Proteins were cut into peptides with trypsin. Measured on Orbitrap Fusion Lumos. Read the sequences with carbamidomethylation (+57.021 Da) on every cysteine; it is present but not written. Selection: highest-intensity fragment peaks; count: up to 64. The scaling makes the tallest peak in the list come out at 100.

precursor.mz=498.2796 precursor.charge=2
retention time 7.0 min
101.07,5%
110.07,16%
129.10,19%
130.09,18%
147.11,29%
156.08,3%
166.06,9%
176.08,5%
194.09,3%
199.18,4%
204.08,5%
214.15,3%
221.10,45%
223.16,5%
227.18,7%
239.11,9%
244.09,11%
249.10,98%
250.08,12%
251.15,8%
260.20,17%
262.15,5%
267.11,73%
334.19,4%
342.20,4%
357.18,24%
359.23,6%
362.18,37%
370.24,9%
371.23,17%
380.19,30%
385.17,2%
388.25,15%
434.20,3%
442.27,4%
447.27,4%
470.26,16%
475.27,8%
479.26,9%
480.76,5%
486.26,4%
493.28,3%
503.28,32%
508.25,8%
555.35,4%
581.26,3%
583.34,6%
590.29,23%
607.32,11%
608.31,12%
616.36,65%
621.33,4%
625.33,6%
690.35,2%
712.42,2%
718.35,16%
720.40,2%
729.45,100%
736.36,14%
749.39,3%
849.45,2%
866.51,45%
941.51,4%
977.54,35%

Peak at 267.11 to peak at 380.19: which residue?
The residue matching the gap of 113.08 is leucine or isoleucine (L/I), residue mass 113.08.

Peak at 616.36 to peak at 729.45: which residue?
Gap of 113.09 observed, consistent with residue mass 113.08 for leucine or isoleucine (L/I).

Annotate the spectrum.
101.07 [Q immonium]; 110.07 [H immonium]; 129.10 [y1-H2O]; 130.09 [y1-NH3]; 147.11 [y1]; 199.18 [internal LL-CO]; 223.16 [internal HL-CO]; 227.18 [internal LL]; 239.11 [a2]; 244.09 [internal DQ]; 249.10 [b2-H2O]; 251.15 [internal HL]; 260.20 [y2]; 267.11 [b2]; 342.20 [internal LLD]; 357.18 [internal LDQ]; 362.18 [b3-H2O]; 370.24 [y3-H2O]; 371.23 [y3-NH3]; 380.19 [b3]; 388.25 [y3]; 470.26 [internal LLDQ]; 475.27 [b4-H2O]; 479.26 [internal HLLD]; 486.26 [y4-NH3]; 493.28 [b4]; 503.28 [y4]; 590.29 [b5-H2O]; 608.31 [b5]; 616.36 [y5]; 712.42 [y6-NH3]; 718.35 [b6-H2O]; 729.45 [y6]; 736.36 [b6]; 849.45 [b7]; 866.51 [y7]

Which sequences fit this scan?
1. EHLLDQLK (99%)